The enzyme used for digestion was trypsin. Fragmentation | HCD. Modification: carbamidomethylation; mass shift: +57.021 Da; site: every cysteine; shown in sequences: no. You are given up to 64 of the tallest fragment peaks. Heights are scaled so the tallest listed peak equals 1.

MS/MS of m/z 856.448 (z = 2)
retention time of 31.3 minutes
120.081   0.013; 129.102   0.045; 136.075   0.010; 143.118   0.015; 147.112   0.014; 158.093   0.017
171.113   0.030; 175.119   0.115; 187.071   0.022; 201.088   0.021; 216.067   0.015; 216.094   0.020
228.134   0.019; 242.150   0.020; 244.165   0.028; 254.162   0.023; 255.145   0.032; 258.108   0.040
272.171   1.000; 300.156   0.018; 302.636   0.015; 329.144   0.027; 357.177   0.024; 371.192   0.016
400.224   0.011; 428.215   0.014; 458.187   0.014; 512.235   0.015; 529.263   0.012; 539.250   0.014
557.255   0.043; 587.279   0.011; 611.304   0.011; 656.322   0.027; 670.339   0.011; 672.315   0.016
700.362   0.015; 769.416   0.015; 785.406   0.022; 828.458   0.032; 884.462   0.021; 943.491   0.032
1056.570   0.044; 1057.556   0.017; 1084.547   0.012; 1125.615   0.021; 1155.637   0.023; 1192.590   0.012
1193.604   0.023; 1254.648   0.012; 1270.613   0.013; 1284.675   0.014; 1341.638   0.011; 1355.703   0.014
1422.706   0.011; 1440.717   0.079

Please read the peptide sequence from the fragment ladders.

The precursor, m/z 856.448 with charge state 2+, has neutral mass 1710.881 Da.

y ladder from the C-terminus, baseline water + proton = 19.018:
y1 175.119: +156.101 = R
y2 272.171: +97.052 = P
y? 587.279: +315.108 = possibly E + W (order not shown)
y? 700.362: +113.083 = L/I
y? 828.458: +128.096 = K
y? 943.491: +115.033 = D
y? 1056.570: +113.079 = L/I
y? 1155.637: +99.067 = V
y? 1284.675: +129.038 = E
y? 1355.703: +71.028 = A
Last y ion to whole peptide (MH+): 356.19 = unidentified residues

Start at 1.007 (a proton) and follow the b series from the N-terminus:
b2 171.113: +170.106 = possibly A + V, or G + L/I (order not shown)
b3 228.134: +57.021 = G
b4 357.177: +129.043 = E
b5 428.215: +71.038 = A
b6 557.255: +129.040 = E
b7 656.322: +99.067 = V
b8 769.416: +113.094 = L/I
b? 1125.615: +356.199 = unidentified residues
b? 1254.648: +129.033 = E
b? 1440.717: +186.069 = possibly W, or A + D, or E + G (order not shown)
Going from the last b ion to the whole peptide (MH+ minus water): 253.16 = possibly P + R (order not shown)

Putting the steps together: {170.106}GEAEVLDKLE{186.069}PR. This is not a full sequence. Each L may be isoleucine.

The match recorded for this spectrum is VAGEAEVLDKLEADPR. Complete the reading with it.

170.106: VA, 170.106 by calculation
186.069: AD, 186.064 by calculation
The whole peptide comes to 1710.879 Da, against 1710.881 measured.

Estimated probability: 0.99
What each peak is: 143.118 (a2+), 158.093 (y1-NH3+), 171.113 (b2+), 175.119 (y1+), 187.071 (GE internal), 201.088 (EA internal), 228.134 (b3+), 254.162 (y2-H2O+), 255.145 (y2-NH3+), 258.108 (AGE internal), 272.171 (y2+), 300.156 (AEV internal), 329.144 (AGEA internal), 357.177 (b4+), 428.215 (b5+), 529.263 (a6+), 539.250 (b6-H2O+), 557.255 (b6+), 587.279 (y5+), 656.322 (b7+), 700.362 (y6+), 769.416 (b8+), 828.458 (y7+), 943.491 (y8+), 1056.570 (y9+), 1125.615 (b11+), 1155.637 (y10+), 1254.648 (b12+), 1284.675 (y11+), 1355.703 (y12+), 1422.706 (b14-H2O+), 1440.717 (b14+)